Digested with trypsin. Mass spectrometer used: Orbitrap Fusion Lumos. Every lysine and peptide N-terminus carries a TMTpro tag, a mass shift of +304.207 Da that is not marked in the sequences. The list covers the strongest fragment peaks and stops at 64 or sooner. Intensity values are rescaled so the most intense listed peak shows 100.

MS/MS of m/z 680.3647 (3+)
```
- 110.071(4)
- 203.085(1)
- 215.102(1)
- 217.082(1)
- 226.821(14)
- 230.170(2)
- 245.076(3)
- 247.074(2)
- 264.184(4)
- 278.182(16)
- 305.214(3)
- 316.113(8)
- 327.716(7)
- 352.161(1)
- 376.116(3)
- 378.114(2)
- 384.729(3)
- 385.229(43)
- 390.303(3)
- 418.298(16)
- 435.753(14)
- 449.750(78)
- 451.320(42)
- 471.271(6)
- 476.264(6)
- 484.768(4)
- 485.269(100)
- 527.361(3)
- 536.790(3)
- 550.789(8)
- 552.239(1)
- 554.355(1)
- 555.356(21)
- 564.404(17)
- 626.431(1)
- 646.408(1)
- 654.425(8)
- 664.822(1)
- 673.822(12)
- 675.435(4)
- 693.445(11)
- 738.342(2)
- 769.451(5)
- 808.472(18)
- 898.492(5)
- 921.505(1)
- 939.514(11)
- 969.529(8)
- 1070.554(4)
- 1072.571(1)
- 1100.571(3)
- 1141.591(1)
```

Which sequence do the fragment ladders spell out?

Precursor at m/z 680.3647 and 3+, hence neutral mass 2038.072 Da.

y ions: C-terminus first, starting mass water plus a proton (19.018):
y1 451.320: +432.302 = K(+304.21)
y2 564.404: +113.084 = L/I
y3 693.445: +129.041 = E
y4 808.472: +115.027 = D
y5 939.514: +131.042 = M
y6 1070.554: +131.040 = M
y7 1141.591: +71.037 = A
Subtracting the last y ion from MH+: 897.49 = a gap that this step does not resolve

b series, N-terminal residue first, counted from a proton (1.007):
b1 418.298: +417.291 = L/I with the terminal +304.21
b2 555.356: +137.058 = H
b3 654.425: +99.069 = V
b4 769.451: +115.026 = D
b5 898.492: +129.041 = E
b6 969.529: +71.037 = A
b7 1100.571: +131.042 = M

The matching sequence is LHVDEAMMDEIK, which has a calculated mass of 2038.072 Da. The steps do not tell L from I, so the letters chosen there are not shown by the ladders.

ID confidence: 0.99
Matched peaks: 485.269 b6^2+, 449.750 b5^2+, 385.229 b4^2+, 451.320 y1, 555.356 b2, 808.472 y4, 564.404 y2, 278.182 b2^2+, 418.298 b1, 673.822 b9^2+, 693.445 y3, 939.514 y5, 654.425 b3, 550.789 b7^2+, 316.113 DEA internal, 969.529 b6, 327.716 b3^2+, 476.264 b6-H2O^2+, 898.492 b5, 769.451 b4, 675.435 y3-H2O, 1070.554 y6, 110.071 immonium H, 305.214 cleaved tag, 245.076 DE internal, 376.116 MDE internal, 527.361 a2, 1100.571 b7, 390.303 a1, 738.342 b10^2+, 378.114 MMD internal, 247.074 MD internal, 626.431 a3, 352.161 HVD internal, 664.822 b9-H2O^2+, 921.505 y5-H2O, 1141.591 y7, 217.082 DE-CO internal, 215.102 VD internal, 203.085 AM internal, 1072.571 a7